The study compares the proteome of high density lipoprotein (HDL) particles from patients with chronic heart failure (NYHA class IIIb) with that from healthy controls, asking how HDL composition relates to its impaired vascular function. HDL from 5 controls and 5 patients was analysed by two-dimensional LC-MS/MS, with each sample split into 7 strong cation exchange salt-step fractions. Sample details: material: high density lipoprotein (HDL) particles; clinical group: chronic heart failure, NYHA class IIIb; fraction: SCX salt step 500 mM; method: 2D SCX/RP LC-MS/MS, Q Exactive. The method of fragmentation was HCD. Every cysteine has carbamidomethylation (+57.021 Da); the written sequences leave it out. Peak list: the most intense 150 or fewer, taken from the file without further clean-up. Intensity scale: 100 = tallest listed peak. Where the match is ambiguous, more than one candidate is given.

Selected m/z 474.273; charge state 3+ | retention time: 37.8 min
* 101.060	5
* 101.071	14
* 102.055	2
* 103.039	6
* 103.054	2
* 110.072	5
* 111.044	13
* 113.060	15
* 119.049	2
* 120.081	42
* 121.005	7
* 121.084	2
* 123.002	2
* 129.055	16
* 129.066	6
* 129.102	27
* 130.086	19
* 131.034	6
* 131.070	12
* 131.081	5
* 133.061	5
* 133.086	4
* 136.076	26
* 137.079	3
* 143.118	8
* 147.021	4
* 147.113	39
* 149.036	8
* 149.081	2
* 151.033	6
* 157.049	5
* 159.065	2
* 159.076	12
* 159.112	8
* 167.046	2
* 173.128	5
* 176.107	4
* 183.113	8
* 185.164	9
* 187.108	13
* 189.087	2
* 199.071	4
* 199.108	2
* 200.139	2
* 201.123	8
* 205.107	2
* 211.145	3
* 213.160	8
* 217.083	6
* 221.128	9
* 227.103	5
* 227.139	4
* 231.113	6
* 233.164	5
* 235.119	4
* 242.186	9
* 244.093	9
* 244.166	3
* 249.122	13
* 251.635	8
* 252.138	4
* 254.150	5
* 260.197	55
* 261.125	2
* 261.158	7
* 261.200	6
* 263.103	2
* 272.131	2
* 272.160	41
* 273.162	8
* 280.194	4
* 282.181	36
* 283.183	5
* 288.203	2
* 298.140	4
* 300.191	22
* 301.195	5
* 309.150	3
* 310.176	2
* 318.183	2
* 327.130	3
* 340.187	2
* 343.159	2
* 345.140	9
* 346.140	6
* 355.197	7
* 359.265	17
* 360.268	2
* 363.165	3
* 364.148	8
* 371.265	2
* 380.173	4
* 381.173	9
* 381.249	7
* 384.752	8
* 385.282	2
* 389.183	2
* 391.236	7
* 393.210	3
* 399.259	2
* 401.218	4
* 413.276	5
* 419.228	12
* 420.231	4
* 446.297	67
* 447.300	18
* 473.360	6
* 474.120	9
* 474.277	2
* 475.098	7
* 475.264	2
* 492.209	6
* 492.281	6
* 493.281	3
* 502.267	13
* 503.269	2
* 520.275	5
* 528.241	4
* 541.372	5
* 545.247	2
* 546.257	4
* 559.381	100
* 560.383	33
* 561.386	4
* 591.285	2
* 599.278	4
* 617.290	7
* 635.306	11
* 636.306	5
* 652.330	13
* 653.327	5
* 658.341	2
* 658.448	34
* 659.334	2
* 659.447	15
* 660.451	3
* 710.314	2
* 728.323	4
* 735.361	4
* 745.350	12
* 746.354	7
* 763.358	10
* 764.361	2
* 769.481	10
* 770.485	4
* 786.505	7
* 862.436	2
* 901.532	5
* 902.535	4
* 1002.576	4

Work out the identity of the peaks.
  101.07 imm(Q)
  120.08 imm(F)
  121.08 imm(F)+i
  129.10 y1-H2O
  130.09 y1-NH3
  131.08 a2
  147.11 y1
  159.08 b2
  159.11 int. SV-CO
  173.13 int. LS-CO
  183.11 int. LS-H2O
  185.16 int. VL-CO
  187.11 int. SV
  189.09 int. TD-CO
  199.07 int. TD-H2O
  201.12 int. LS
  213.16 int. VL
  217.08 int. TD
  221.13 int. FT-CO
  231.11 int. FT-H2O
  233.16 int. IF-CO
  242.19 y2-H2O
  244.09 int. DQ
  244.17 a3
  249.12 int. FT
  254.15 b3-H2O
  260.20 y2
  261.16 int. IF
  261.20 y2+i
  272.16 b3
  273.16 b3+i
  280.19 y5²⁺
  282.18 int. VLS-H2O
  283.18 int. VLS-H2O+i
  300.19 int. VLS
  301.20 int. VLS+i
  318.18 int. GIF
  327.13 int. TDQ-H2O
  343.16 int. DQV
  345.14 int. TDQ
  346.14 int. FTD-H2O
  359.27 y3
  360.27 y3+i
  364.15 int. FTD
  384.75 y7-H2O²⁺
  391.24 a4
  399.26 int. VLSV
  401.22 b4-H2O
  413.28 int. LSVL
  419.23 b4
  420.23 b4+i
  446.30 y4
  447.30 y4+i
  492.21 int. FTDQ
  492.28 a5
  493.28 a5+i
  502.27 b5-H2O
  503.27 b5-H2O+i
  520.28 b5
  541.37 y5-H2O
  559.38 y5
  560.38 y5+i
  561.39 y5+2i
  617.29 b6-H2O
  635.31 b6
  636.31 b6+i
  658.45 y6
  659.45 y6+i
  660.45 y6+2i
  735.36 a7
  745.35 b7-H2O
  746.35 b7-H2O+i
  763.36 b7
  764.36 b7+i
  769.48 y7-NH3
  770.49 y7-NH3+i
  786.51 y7
  862.44 b8
  901.53 y8
  902.54 y8+i
  1002.58 y9

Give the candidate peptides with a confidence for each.
* TGIFTDQVLSVLK - 99%

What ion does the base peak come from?
That's y5 at m/z 559.381, in other words the last 5 residues (LSVLK), charge 1+.